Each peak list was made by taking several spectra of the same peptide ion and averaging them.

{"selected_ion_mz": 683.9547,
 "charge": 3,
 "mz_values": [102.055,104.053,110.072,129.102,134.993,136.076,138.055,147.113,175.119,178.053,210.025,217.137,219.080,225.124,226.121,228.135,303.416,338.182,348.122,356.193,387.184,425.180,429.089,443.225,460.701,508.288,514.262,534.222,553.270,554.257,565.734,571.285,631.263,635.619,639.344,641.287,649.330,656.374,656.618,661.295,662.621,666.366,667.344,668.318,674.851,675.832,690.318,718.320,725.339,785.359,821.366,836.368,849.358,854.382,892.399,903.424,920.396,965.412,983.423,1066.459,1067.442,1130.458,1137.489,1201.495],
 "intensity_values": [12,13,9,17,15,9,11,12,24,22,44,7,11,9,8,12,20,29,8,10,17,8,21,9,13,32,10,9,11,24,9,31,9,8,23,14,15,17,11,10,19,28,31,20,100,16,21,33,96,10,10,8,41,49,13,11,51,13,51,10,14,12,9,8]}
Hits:
#1 IRDEM[+15.9949]GMAM[+15.9949]EEGC[+57.0215]GIYR: 0.99
Calculated monoisotopic mass: 2048.8424 Da
Order taken from the database: I1-E4, G14-I15
Explained peaks: 175.119 [y1]; 338.182 [y2]; 508.288 [y4]; 668.318 [y5]; 725.339 [y6]; 854.382 [y7]; 983.423 [y8]; 1130.458 [y9]; 565.734 [y9++]; 1201.495 [y10]; 514.262 [b4]; 661.295 [b5]; 718.320 [b6]; 849.358 [b7]; 425.180 [b7++]; 920.396 [b8]; 460.701 [b8++]; 1067.442 [b9]; 534.222 [b9++]; 836.368 [y7-H2O]; 965.412 [y8-H2O]; 1066.459 [y9-CH4SO]; 1137.489 [y10-CH4SO]; 785.359 [b7-CH4SO]; 690.318 [a6]; 821.366 [a7]; 892.399 [a8]; 662.621 [prec-CH4SO+++]; 219.080 [int AM[+15.9949]]; 348.122 [int AM[+15.9949]E]; 102.055 [imm E]; 104.053 [imm M]; 136.076 [imm Y]

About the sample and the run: The sample was obtained from Escherichia coli. The peptide ions were fragmented by HCD.